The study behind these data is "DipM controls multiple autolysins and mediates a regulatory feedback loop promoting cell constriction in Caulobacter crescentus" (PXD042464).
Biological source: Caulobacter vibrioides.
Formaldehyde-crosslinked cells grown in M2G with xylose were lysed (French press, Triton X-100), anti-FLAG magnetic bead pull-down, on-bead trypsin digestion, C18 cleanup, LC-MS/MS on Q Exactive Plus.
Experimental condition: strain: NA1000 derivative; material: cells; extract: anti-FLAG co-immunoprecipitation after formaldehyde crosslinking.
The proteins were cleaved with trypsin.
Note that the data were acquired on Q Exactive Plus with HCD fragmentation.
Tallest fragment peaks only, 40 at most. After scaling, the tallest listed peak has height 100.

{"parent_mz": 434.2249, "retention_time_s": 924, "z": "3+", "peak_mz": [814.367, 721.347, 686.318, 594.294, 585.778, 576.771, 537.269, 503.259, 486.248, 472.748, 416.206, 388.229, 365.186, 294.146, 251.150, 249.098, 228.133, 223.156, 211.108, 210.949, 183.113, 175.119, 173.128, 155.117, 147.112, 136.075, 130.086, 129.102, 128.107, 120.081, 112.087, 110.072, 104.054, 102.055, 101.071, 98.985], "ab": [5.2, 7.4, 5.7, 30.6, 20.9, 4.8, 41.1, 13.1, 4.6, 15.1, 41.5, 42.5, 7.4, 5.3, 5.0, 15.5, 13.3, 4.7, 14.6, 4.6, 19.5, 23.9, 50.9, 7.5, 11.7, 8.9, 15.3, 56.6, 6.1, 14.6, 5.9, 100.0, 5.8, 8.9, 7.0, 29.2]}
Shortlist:
1. LNELGRDN[Deamidated]GVGR, 99%
PTMs: deamidation on N8
Monoisotopic mass: 1299.6531 Da
Error: -0.2 ppm
Backbone bonds with an ion: 7 of 11
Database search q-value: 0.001
Source protein: Argininosuccinate synthase (argG, B8GXL9)
Species: Caulobacter vibrioides
Precursor neutral mass: 1299.653 Da
Stretches of unproven order: G5-D7, G9-G11
Assignments: 102.055 is Imm-E, 112.087 is Imm-R-17, 175.119 is y1, 211.108 is b2-17, 228.133 is b2, 388.229 is y4, 416.206 is y8^2, 472.748 is y9^2, 503.259 is y5, 537.269 is y10^2, 585.778 is y11-17^2, 594.294 is y11^2, 814.367 is y8-17